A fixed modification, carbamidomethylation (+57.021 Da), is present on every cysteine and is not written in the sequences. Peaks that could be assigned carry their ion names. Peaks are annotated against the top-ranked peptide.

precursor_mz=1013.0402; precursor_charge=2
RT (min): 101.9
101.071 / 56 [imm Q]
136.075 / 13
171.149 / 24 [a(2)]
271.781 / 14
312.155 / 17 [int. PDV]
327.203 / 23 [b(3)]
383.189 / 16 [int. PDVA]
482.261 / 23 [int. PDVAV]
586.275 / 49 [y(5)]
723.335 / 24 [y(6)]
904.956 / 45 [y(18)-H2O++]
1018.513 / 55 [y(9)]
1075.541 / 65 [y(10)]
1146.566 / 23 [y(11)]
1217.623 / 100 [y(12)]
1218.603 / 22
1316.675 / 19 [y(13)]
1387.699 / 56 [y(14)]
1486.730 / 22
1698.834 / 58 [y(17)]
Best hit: VVQPDVAVAAGPVVHPCPGR
Chance of being right: 0.90
Elemental formula: C89H145N27O25S
Precursor mass error: +1.6 ppm
Share of listed intensity explained: 90%
Backbone bonds with an ion: 9 of 19
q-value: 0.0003
Residues the ladder does not order: V1-Q3, P4-V6, P12-V14, P16-R20

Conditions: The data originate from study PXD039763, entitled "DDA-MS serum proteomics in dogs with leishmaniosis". Species: Canis lupus familiaris. Experimental condition: material: serum; extract: SCX elution 100 mM NH4HCO3. Digestion enzyme: trypsin. The instrument was Q Exactive.